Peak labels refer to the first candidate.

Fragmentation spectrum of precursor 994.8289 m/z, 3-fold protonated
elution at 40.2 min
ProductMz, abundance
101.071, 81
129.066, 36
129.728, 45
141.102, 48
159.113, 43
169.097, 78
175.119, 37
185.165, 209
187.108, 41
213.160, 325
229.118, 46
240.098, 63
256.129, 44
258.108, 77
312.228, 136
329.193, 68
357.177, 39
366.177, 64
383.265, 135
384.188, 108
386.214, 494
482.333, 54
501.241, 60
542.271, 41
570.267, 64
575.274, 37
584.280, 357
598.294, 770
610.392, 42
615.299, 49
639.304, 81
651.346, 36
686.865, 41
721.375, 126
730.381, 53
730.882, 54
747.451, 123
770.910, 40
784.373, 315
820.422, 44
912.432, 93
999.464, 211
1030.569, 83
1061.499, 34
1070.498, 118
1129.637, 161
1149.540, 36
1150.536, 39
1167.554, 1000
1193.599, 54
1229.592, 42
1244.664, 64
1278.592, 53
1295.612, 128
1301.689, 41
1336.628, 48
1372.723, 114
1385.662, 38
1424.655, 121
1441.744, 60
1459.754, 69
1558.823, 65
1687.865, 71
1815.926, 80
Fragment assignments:
101.071	imm(Q)
129.066	GA internal
141.102	PA-CO internal
159.113	SV-CO internal
169.097	PA internal
175.119	y1
185.165	a2
187.108	SV internal
213.160	b2
229.118	EV internal
256.129	PAS internal
312.228	b3
329.193	y3
383.265	b4
384.188	PASQ internal
386.214	y4
482.333	b5
501.241	y5
570.267	PASQW internal
575.274	y11-H2O^2+
584.280	y11^2+
598.294	y6
610.392	b6
651.346	b13^2+
686.865	b14^2+
721.375	b15-H2O^2+
730.381	b15^2+
730.882	b15^2+ isotope
747.451	b7
770.910	b16-H2O^2+
784.373	y7
912.432	y8
999.464	y9
1030.569	b10
1061.499	y21-NH3^2+
1070.498	y10
1129.637	b11
1149.540	y11-H2O
1150.536	y11-NH3
1167.554	y11
1244.664	b12
1301.689	b13
1372.723	b14
1441.744	b15-H2O
1459.754	b15
1558.823	b16
1687.865	b17
Plausible peptides:
* VLVAVQHPGEVDGASVEKPASQWPDGPGR, 90%
PTMs: none | Chemical formula: C131H204N38O42 | Mass error: -11.6 ppm | Bond coverage: 24 of 28 | Observed mass: 2981.465 Da | Order taken from the database: V1-L2, P8-E10, P27-G28

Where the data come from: Peptides were produced with trypsin as the protease. Mass spectrometer Orbitrap Exploris 480, fragmentation HCD.